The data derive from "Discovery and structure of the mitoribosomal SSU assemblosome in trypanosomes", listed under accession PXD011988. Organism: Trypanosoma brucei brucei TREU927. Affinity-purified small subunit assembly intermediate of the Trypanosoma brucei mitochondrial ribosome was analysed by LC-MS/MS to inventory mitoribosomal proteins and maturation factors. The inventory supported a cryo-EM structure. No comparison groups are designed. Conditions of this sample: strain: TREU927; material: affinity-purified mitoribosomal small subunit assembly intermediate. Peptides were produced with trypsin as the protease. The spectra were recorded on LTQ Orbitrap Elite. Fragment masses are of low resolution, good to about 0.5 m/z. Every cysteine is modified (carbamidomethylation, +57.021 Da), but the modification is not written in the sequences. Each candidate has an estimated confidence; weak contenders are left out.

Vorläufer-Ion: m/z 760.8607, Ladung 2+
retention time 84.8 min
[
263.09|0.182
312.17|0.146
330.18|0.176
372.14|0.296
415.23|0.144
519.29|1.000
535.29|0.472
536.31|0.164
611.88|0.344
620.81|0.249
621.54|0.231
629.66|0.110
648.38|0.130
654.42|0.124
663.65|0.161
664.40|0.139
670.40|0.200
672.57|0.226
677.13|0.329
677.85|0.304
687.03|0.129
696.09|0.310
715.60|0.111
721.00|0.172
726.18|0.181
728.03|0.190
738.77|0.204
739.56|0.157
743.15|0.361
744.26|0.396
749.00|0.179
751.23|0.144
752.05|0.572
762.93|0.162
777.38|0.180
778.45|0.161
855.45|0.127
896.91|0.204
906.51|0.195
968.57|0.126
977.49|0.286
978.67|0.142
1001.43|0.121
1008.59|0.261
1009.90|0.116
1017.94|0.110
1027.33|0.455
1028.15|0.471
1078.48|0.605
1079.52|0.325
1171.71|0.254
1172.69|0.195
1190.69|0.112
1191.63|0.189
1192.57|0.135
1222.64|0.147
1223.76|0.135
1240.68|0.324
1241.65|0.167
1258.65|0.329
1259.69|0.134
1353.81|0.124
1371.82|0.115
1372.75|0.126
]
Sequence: ESLITAEELYSIM + a sodium ion in place of a proton (+21.982 Da) (site open) [90%]
Source protein: Uncharacterized protein (30M24.350, Q586Q0)
Protein positions: 644-656
Organism: Trypanosoma brucei
Peaks accounted for:
- 263.09: y2
- 777.38: y6
- 906.51: y7
- 977.49: y8
- 1078.48: y9
- 1191.63: y10
- 330.18: b3
- 744.26: b7
- 1008.59: b9
- 1171.71: b10
- 1258.65: b11
- 1371.82: b12
- 312.17: b3-H2O
- 1240.68: b11-H2O
- 1353.81: b12-H2O
- 415.23: a4
- 752.05: precursor-H2O²⁺
- 978.67: y8+i
- 1079.52: y9+i
- 1172.69: b10+i
- 1192.57: y10+i
- 1241.65: b11-H2O+i
- 1259.69: b11+i